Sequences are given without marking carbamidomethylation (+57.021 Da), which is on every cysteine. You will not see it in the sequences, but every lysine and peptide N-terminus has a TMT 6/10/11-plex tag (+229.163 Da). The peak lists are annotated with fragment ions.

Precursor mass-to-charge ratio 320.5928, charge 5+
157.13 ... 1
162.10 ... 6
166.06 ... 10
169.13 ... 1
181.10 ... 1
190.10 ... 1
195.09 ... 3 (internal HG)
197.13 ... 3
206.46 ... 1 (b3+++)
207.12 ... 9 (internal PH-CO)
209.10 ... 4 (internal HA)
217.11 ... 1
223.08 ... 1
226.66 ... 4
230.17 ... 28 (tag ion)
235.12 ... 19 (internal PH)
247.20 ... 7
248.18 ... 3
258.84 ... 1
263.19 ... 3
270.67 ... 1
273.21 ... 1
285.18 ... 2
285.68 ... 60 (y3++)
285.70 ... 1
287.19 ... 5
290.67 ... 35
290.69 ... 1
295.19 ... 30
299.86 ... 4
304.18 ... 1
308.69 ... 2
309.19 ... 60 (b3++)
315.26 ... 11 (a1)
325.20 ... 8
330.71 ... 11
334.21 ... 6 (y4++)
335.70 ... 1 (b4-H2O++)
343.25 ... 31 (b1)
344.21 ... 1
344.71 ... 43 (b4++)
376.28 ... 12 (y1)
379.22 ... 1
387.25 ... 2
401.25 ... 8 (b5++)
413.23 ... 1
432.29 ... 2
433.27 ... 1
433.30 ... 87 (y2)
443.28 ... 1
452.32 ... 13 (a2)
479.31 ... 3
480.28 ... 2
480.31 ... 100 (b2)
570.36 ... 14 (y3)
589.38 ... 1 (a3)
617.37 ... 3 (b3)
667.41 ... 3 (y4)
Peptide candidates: {"LHHALMPHGK": "confident"}
Modifications: only the fixed ones
Chemical formula: C67[13C]8H121N19[15N]2O15S
Mass error: -0.3 ppm
Explained intensity: 76%
Bond coverage: 9 of 9
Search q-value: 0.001
Protein: NADH dehydrogenase [ubiquinone] 1 alpha subcomplex subunit 9, mitochondrial (NDUFA9, Q16795)
Position in protein: 36-45
Protein's organism: Homo sapiens
Observed mass: 1597.928 Da
Residues whose order the peaks leave open: none

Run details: The specimen is from Homo sapiens. Sample conditions: material: lung tissue; clinical group: never-smoker lung adenocarcinoma without EGFR or ALK alteration; extract: tryptic peptides, high-pH reversed-phase fraction, global proteome; fraction: 24. Digestion protease: trypsin. Fragment spectra were generated by HCD and measured on Q Exactive.